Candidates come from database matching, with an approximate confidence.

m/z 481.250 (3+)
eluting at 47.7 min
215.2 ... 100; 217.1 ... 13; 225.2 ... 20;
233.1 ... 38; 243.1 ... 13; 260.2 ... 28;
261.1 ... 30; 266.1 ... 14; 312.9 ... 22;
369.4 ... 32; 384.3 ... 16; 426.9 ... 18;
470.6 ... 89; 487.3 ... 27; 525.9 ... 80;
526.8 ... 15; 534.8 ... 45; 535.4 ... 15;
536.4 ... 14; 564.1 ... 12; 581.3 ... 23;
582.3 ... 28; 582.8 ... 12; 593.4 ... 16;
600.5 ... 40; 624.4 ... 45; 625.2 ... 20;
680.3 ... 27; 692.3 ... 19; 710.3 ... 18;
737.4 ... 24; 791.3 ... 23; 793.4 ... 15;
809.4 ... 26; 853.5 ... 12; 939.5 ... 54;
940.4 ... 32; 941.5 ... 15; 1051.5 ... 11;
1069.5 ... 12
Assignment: ELMESDLHQVIK (prob. 99%)
Mods: none
Molecular formula: C62H104N16O21S
Calculated mass: 1440.7283 Da
Intensity explained: 63%
Backbone bonds with an ion: 8 of 11
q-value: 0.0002
Order not fixed by the main ion series: E1-L2, Q9-V10, I11-K12
Ion assignments: 260.2 (y2) | 487.3 (y4) | 624.4 (y5) | 312.9 (y5^2+) | 737.4 (y6) | 369.4 (y6^2+) | 426.9 (y7^2+) | 939.5 (y8) | 470.6 (y8^2+) | 534.8 (y9^2+) | 600.5 (y10^2+) | 1051.5 (y9-17) | 525.9 (y9-18^2+) | 225.2 (b2-18) | 582.8 (b10-18^2+) | 215.2 (a2) | 625.2 (y5 isotope) | 940.4 (y8 isotope)

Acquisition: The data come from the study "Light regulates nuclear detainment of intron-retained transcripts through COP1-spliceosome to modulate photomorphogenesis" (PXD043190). The origin of the sample is Arabidopsis thaliana. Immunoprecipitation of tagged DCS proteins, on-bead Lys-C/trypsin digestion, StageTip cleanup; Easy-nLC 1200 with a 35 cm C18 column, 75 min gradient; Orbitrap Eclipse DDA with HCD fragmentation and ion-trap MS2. The sample: genotype: DCS6 overexpression (YFP tag); treatment: immunoprecipitation bait DCS6 (YFP tag). The peptides result from digestion with trypsin. Which fragmentation method? HCD. Fragment tolerance: 0.5 m/z.